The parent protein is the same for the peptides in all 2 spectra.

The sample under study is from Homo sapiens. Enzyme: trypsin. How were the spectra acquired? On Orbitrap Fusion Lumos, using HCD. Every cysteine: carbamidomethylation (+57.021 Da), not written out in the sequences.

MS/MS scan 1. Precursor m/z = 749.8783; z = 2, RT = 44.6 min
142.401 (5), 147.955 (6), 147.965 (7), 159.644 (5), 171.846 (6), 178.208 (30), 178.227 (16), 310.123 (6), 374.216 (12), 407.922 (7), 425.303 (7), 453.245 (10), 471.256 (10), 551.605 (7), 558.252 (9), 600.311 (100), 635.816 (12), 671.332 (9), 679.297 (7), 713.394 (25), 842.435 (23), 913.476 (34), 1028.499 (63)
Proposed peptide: EVK[GG]DAEIPEGAAR (very strong, 99%)
Annotation: y4 374.216, b3-H2O 453.245, b3 471.256, int(K[GG]DAE) 558.252, y6 600.311, y11 2+ 635.816, y7 713.394, y8 842.435, y9 913.476, y10 1028.499

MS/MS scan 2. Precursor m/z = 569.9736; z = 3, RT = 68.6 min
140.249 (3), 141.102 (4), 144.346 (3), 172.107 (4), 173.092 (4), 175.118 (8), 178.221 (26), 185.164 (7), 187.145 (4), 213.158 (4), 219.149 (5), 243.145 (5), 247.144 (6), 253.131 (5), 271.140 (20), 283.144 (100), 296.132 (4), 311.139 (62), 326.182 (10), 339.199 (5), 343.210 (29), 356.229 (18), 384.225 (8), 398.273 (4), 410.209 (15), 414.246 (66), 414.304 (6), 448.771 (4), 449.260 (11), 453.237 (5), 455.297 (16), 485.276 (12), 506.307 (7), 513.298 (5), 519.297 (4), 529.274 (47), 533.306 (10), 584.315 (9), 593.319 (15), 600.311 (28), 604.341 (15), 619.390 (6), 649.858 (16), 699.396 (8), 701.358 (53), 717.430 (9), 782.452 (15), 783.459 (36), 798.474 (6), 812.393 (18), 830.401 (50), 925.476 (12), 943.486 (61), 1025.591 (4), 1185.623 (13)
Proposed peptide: YFVLK[GG]LETADAPAR (very strong, 99%)
Annotation: y3 2+ 172.107, int(TA) 173.092, y1 175.118, int(VL-CO) 185.164, int(VL) 213.158, int(FV-CO) 219.149, int(FV) 247.144, a2 283.144, b2 311.139, y3-NH3 326.182, y3 343.210, int(LK[GG]) 356.229, b3 410.209, y4 414.246, int(VLK[GG]) 455.297, int(K[GG]LE) 485.276, y5 529.274, y10-H2O 2+ 584.315, y10 2+ 593.319, y6 600.311, y11 2+ 649.858, y12 2+ 699.396, y7 701.358, y8-H2O 812.393, y8 830.401, y9-H2O 925.476, y9 943.486, y10 1185.623

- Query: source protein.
  Insulin receptor substrate 4 (IRS4, O14654).

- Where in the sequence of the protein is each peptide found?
  YFVLKLETADAPAR (95-108), EVKDAEIPEGAAR (672-684).

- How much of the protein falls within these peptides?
  The peptides cover 27 of the 1257 residues, i.e. 2%.